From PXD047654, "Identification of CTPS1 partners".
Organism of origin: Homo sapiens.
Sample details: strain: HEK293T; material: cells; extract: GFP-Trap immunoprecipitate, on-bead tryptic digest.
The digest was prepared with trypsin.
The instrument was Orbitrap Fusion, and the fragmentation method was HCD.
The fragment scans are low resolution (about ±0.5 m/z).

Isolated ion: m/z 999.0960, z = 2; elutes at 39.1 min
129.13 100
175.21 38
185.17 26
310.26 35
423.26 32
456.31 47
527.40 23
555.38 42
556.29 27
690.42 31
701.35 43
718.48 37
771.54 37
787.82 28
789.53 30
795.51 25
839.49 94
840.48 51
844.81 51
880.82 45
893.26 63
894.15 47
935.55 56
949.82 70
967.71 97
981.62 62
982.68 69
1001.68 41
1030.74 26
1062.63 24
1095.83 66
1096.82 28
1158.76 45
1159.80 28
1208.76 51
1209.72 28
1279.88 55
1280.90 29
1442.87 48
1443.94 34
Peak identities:
ion	m/z
y1-H2O	129.13
a2	185.17
y2	310.26
y3	423.26
b4	456.31
a5	527.40
b5	555.38
a6	690.42
b6	718.48
y13^2 or b7-H2O	771.54
b14^2	787.82
b7	789.53
y7	839.49
y7+i	840.48
y15^2	893.26
y16^2	949.82
y8	967.71
b9	1030.74
y9	1095.83
y9+i	1096.82
b10	1158.76
b10+i	1159.80
y10	1208.76
y10+i	1209.72
y11	1279.88
y11+i	1280.90
y12	1442.87
y12+i	1443.94
Interpretation: VLKDVYALKKPYGVLYK
Estimated confidence: confident, 99%
Competing matches: none found
Chemical formula: C98H157N21O23
Bond coverage: 11 of 16
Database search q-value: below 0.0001
Protein match: Ribosome production factor 2 homolog (RPF2, Q9H7B2)
Species: Homo sapiens